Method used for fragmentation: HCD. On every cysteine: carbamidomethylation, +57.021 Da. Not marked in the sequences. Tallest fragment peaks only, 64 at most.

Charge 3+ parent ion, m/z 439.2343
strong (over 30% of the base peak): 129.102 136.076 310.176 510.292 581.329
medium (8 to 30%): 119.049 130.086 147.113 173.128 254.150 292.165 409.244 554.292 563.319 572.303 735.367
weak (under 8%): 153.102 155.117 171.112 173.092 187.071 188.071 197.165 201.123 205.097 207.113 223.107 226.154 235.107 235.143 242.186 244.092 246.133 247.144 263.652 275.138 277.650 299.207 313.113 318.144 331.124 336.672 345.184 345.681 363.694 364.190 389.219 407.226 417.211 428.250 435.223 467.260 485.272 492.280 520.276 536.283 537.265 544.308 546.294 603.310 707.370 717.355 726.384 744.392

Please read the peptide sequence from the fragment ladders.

The precursor at m/z 439.2343 with charge 3+ has a neutral mass of 1314.681 Da.

y ions: C-terminus first, starting mass water plus a proton (19.018):
y1 147.113: +128.095 = K
y2 310.176: +163.063 = Y
y3 409.244: +99.068 = V
y4 510.292: +101.048 = T
y5 581.329: +71.037 = A
y6 744.392: +163.063 = Y
From the final y ion to the full peptide (MH+): 571.30 = an unresolved gap

b ladder as read from the N-terminus, with a proton (1.007) as the base:
b2 242.186: +241.179 = a gap that fits K + L/I (order open)
b3 299.207: +57.021 = G
b4 428.250: +129.043 = E
b5 485.272: +57.022 = G
b6 572.303: +87.031 = S
b7 735.367: +163.064 = Y

From these steps alone: [241.179 Da]GEGSYATVYK.

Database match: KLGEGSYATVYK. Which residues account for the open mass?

The gap of 241.179 is KL, calculated 241.179.
Whole peptide: calculated 1314.682 Da, measured 1314.681.

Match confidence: near certain, 99%
Labelled peaks: y1 (147.113), y2 (310.176), y3 (409.244), y4 (510.292), y5 (581.329), y6 (744.392), b2 (242.186), b3 (299.207), b4 (428.250), b5 (485.272), b6 (572.303), b7 (735.367), y1-H2O (129.102), y1-NH3 (130.086), y2-H2O (292.165), y4-H2O (492.280), y5-H2O (563.319), y6-H2O (726.384), y6-H2O^2 (363.694), y6-NH3^2 (364.190), b5-H2O (467.260), b6-H2O (554.292), b6-H2O^2 (277.650), b7-H2O (717.355), a6 (544.308), a7 (707.370), internal LG (171.112), internal AT (173.092), internal TV-CO (173.128), internal GE (187.071), internal TV (201.123), internal YA-CO (207.113), internal YA (235.107), internal GEG (244.092), internal GEGS (331.124), internal YATV (435.223), imm Y (136.076)